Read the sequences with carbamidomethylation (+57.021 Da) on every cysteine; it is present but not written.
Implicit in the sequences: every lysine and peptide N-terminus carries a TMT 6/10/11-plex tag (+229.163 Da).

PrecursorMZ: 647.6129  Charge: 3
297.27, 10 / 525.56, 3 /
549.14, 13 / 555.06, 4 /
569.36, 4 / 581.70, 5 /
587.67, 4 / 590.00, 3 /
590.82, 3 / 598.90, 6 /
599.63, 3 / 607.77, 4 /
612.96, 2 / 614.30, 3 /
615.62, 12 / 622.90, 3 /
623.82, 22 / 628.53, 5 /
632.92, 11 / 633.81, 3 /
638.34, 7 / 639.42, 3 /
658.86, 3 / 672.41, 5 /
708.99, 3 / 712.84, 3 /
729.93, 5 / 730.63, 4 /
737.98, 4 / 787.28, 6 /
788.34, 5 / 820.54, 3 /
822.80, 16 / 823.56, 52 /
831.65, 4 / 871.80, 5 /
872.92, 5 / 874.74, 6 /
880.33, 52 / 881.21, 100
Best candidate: KVMDS[Phospho]DEDDADY [0.99]
Elemental formula: C72[13C]8H124N15[15N]2O34PS
Monoisotopic mass: 1939.8164 Da
Mass error: +0.2 ppm
Species: Mus musculus
Precursor neutral mass: 1939.817 Da
Identified fragments: y2 (297.27), b6^2 (607.77), b7-98^2 (623.82), b7^2 (672.41), b8^2 (729.93), b10^2 (822.80), b11-98^2 (831.65), b11^2 (880.33)

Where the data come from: Derived from Mus musculus. The study asks how striatal RasGRP1 contributes to L-DOPA-induced dyskinesia in a 6-hydroxydopamine lesioned mouse model of Parkinson disease. Striatum from wild type and RasGRP1 knockout mice treated with L-DOPA was analysed by TMT-labelled phosphoproteomics, with both genotypes multiplexed in each plex. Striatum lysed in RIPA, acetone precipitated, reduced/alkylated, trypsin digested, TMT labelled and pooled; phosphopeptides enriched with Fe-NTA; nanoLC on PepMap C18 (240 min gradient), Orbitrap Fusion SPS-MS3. Sample conditions: material: striatum; treatment: L-DOPA; extract: phosphopeptide enrichment (Fe-NTA). Digestion was done with trypsin. Instrument: Orbitrap Fusion; fragmentation: CID. MS2 resolution: low (0.5 m/z tolerance).